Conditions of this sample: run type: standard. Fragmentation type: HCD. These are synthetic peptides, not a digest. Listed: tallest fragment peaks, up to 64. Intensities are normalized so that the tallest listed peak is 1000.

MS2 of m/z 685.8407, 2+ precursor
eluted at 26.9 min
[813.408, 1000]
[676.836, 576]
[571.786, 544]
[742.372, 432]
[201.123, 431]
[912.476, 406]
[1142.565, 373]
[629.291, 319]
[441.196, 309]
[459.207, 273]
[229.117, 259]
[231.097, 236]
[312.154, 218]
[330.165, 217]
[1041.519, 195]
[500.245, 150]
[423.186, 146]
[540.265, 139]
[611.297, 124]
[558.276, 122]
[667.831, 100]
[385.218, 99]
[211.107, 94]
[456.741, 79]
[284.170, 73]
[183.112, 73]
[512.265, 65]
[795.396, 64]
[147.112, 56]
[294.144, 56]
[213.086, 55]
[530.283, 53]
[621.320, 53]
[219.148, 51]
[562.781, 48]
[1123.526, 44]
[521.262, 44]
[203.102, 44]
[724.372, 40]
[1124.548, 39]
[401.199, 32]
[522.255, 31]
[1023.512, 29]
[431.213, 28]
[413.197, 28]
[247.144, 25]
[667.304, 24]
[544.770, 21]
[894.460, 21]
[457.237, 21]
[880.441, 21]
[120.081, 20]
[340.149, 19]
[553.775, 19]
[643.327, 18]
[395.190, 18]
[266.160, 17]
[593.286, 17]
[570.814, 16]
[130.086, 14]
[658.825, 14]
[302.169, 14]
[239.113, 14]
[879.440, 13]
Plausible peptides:
- EVTEVALEDTHK (confident)
Modified residues: none
Monoisotopic mass: 1369.6725 Da
Share of listed intensity explained: 89%
Bond coverage: 11 of 11
Precursor neutral mass: 1369.667 Da
What each peak is:
[813.408, 1000] y7
[676.836, 576] prec-H2O++
[571.786, 544] y10++
[742.372, 432] y6
[201.123, 431] a2
[912.476, 406] y8
[1142.565, 373] y10
[629.291, 319] y5
[441.196, 309] b4-H2O
[459.207, 273] b4
[229.117, 259] b2
[231.097, 236] internal TE
[312.154, 218] b3-H2O
[330.165, 217] b3
[1041.519, 195] y9
[500.245, 150] y4
[423.186, 146] unassigned
[540.265, 139] b5-H2O
[611.297, 124] b6-H2O
[558.276, 122] b5
[667.831, 100] unassigned
[385.218, 99] y3
[211.107, 94] b2-H2O
[456.741, 79] y8++
[284.170, 73] y2
[183.112, 73] unassigned
[512.265, 65] unassigned
[795.396, 64] y7-H2O
[147.112, 56] y1
[294.144, 56] unassigned
[213.086, 55] internal TE-H2O
[530.283, 53] a5
[621.320, 53] y11++
[219.148, 51] unassigned
[562.781, 48] y10-H2O++
[1123.526, 44] unassigned
[521.262, 44] y9++
[203.102, 44] internal TE-CO
[724.372, 40] unassigned
[1124.548, 39] y10-H2O
[401.199, 32] internal TEVA
[522.255, 31] unassigned
[1023.512, 29] y9-H2O
[431.213, 28] a4
[413.197, 28] unassigned
[247.144, 25] unassigned
[667.304, 24] unassigned
[544.770, 21] unassigned
[894.460, 21] y8-H2O
[457.237, 21] unassigned
[880.441, 21] unassigned
[120.081, 20] unassigned
[340.149, 19] unassigned
[553.775, 19] unassigned
[643.327, 18] unassigned
[395.190, 18] unassigned
[266.160, 17] y2-H2O
[593.286, 17] unassigned
[570.814, 16] unassigned
[130.086, 14] y1-NH3
[658.825, 14] unassigned
[302.169, 14] a3
[239.113, 14] internal TH
[879.440, 13] unassigned